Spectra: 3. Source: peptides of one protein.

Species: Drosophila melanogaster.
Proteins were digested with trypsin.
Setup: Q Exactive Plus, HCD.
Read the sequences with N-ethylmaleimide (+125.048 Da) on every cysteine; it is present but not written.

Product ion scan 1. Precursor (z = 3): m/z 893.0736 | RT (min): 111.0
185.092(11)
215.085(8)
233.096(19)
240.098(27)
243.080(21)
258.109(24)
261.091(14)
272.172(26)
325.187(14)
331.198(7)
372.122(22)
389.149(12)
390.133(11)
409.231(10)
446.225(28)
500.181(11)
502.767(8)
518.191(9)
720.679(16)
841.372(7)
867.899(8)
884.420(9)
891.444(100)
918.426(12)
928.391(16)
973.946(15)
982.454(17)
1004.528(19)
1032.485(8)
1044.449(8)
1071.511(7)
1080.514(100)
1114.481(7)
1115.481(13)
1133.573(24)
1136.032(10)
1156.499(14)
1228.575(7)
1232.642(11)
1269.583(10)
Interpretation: EMEQPVQTEEEDVELPQEQHPR
Chance of being right: 99%
Ion assignments:
891.444,y7
1080.514,y18++
446.225,y7++
240.098,int EQ-H2O
272.172,y2
1133.573,y9
258.109,int EQ
372.122,b3-H2O
243.080,b2-H2O
233.096,a2
1004.528,y8
982.454,y16++
973.946,y16-NH3++
261.091,b2
325.187,int QPV
389.149,int MEQ
918.426,y15++
1232.642,y10
390.133,b3
500.181,b4-H2O
1136.032,y19-NH3++
409.231,y3
518.191,b4
502.767,y8++
867.899,y14++
1071.511,y18-H2O++

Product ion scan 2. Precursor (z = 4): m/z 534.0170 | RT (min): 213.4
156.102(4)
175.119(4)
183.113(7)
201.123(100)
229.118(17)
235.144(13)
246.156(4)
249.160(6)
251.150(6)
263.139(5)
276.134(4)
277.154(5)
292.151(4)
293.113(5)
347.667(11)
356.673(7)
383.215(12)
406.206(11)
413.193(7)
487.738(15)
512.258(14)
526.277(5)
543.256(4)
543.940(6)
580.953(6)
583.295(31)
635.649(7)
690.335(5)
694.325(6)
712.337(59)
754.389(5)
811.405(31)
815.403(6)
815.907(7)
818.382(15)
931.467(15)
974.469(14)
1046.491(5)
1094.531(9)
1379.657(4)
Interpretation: DLFQHLYEIYVEAEHAR
Chance of being right: 99%
Ion assignments:
201.123,a2
712.337,y6
583.295,y5
811.405,y7
229.118,b2
487.738,y8++
974.469,y8
512.258,y4
235.144,int YV-CO
383.215,y3
347.667,y6-H2O++
406.206,y7++
413.193,int FQH
815.907,y13++ iso1
635.649,y15+++
356.673,y6++
543.940,y13+++
694.325,y6-H2O
251.150,int HL
815.403,y13++
249.160,int LY-CO
1046.491,b8
754.389,b6
293.113,int YE
263.139,int YV
690.335,y11++
277.154,int LY
526.277,int LFQH
246.156,y2
175.119,y1
543.256,int HLYE
292.151,y5++
1379.657,y11
276.134,int FQ

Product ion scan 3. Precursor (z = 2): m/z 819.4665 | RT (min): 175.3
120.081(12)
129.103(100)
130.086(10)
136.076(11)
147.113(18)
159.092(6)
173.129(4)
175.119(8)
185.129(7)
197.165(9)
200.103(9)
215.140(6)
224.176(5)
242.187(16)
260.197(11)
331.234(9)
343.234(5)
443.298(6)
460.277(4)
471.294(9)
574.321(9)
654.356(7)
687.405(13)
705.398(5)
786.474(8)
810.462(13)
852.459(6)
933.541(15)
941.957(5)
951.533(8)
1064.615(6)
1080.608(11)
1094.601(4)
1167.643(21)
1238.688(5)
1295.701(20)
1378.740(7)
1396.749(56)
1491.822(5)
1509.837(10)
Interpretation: KITGASFFVLNEALK
Chance of being right: 99%
Ion assignments:
129.103,y1-H2O
1396.749,y13
1167.643,y10
1295.701,y12
147.113,y1
242.187,b2
933.541,y8
687.405,y6
810.462,precursor-H2O++
120.081,Imm-F
260.197,y2
1080.608,y9
1509.837,y14
130.086,y1-NH3
574.321,y5
471.294,b5
331.234,y3
951.533,b9
786.474,y7
185.129,int AL
1378.740,b13
654.356,b12++
1064.615,b10
852.459,b8
443.298,a5
215.140,int IT
343.234,b3
224.176,b2-H2O
705.398,b7
1491.822,b14
1238.688,y11
460.277,y4

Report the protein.
Zinc finger FYVE domain-containing protein (Sara, Q960V6).

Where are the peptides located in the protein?
EMEQPVQTEEEDVELPQEQHPR (285-306), DLFQHLYEIYVEAEHAR (903-919), KITGASFFVLNEALK (1113-1127).

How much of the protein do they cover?
54 of 1343 residues; coverage 4%.